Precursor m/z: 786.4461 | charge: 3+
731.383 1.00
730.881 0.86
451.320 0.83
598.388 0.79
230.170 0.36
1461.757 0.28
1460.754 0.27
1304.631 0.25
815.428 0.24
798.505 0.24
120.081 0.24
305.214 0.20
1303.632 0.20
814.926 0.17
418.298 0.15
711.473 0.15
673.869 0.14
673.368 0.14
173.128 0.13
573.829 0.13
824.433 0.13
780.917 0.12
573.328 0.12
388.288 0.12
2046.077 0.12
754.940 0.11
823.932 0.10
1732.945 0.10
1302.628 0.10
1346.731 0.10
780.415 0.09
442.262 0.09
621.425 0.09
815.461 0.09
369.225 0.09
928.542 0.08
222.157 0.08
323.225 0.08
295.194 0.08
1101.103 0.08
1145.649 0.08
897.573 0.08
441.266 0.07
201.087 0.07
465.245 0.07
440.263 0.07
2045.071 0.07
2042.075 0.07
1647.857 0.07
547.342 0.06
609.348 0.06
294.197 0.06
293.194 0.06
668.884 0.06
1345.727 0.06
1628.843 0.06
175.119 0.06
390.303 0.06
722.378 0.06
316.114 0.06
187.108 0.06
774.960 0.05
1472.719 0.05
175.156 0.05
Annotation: 451.320 (y1 +K(+304.21)); 598.388 (y2 +F); 711.473 (y3 +I); 798.505 (y4 +S); 897.573 (y5 +V); 418.298 (b1 +(+304.21)-I); 547.342 (b2 +E); 1145.649 (b7); 573.328 (b7++); 1345.727 (b9 +AE); 673.368 (b9++); 1460.754 (b10 +D); 730.881 (b10++); 780.415 (b11++ +V); 823.932 (b12++ +S); 815.461 (b4-NH3); 928.542 (b5-NH3); 1628.843 (b12-H2O); 814.926 (b12-H2O++); 390.303 (a1); 187.108 (internal VS); 201.087 (internal AE); 316.114 (internal AED); 120.081 (immonium F); 305.214 (whole tag); 573.829 (b7++ 13C); 673.869 (b9++ 13C); 731.383 (b10++ 13C); 780.917 (b11++ 13C); 815.428 (b12-H2O++ 13C); 824.433 (b12++ 13C); 1461.757 (b10 13C)
Proposed peptides:
1. (+304.21)-IERELAEAEDVSIFK(+304.21) (99%)
PTMs: a TMTpro tag on the N-terminus and a TMTpro tag on K15 | Chemical formula: C93[13C]14H175N21[15N]4O33 | Precursor mass error: +1.2 ppm | Explained intensity: 70% | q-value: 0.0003

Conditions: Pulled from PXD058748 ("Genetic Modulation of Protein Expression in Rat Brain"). Source organism: Rattus norvegicus. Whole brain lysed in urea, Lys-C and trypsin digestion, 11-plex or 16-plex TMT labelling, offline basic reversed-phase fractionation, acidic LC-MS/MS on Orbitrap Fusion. The sample: material: whole brain. Peptides were generated by digestion with trypsin. Acquisition details: instrument Orbitrap Fusion, fragmentation HCD.